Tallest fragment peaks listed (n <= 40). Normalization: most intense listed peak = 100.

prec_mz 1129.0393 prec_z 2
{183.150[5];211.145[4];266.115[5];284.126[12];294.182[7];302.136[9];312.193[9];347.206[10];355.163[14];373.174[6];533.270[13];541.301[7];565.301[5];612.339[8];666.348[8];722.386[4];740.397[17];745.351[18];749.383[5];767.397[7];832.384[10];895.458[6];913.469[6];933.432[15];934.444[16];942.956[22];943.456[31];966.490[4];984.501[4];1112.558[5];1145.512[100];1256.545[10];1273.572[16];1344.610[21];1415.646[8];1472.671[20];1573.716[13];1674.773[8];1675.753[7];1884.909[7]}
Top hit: EATAPLTTGAAQPDTSPDADTAR (99%)
Elemental formula: C92H149N27O39
Precursor error: +6.0 ppm
Matched intensity: 91%
Source protein: Pyridoxal phosphate biosynthetic protein PdxA (pdxA, Q3V890)
Species: Nitratidesulfovibrio vulgaris
Order not shown by the fragments: E1-T3, P5-L6, P13-D14, P17-D18, A19-D20, T21-R23
Annotated peaks: 347.206 [y3] | 533.270 [y5] | 745.351 [y7] | 832.384 [y8] | 933.432 [y9] | 1145.512 [y11] | 1273.572 [y12] | 1344.610 [y13] | 1415.646 [y14] | 1472.671 [y15] | 1573.716 [y16] | 1674.773 [y17] | 1884.909 [y19] | 942.956 [y19++] | 302.136 [b3] | 373.174 [b4] | 913.469 [b10] | 984.501 [b11] | 1112.558 [b12] | 1256.545 [y12-NH3] | 934.444 [y19-NH3++] | 284.126 [b3-H2O] | 355.163 [b4-H2O] | 565.301 [b6-H2O] | 666.348 [b7-H2O] | 767.397 [b8-H2O] | 895.458 [b10-H2O] | 966.490 [b11-H2O] | 183.150 [PL-CO internal] | 211.145 [PL internal] | 294.182 [PLT-H2O internal] | 312.193 [PLT internal] | 541.301 [PLTTGA internal] | 943.456 [y19++ iso1]

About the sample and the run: Species in the dataset: Nitratidesulfovibrio vulgaris str. Hildenborough and Methanococcus maripaludis S2. Sample details: material: whole cells; medium: CCMA medium, anaerobic, 37 °C; time: stationary phase. The digesting enzyme was trypsin. MS/MS on Orbitrap Exploris 480, fragmentation by HCD.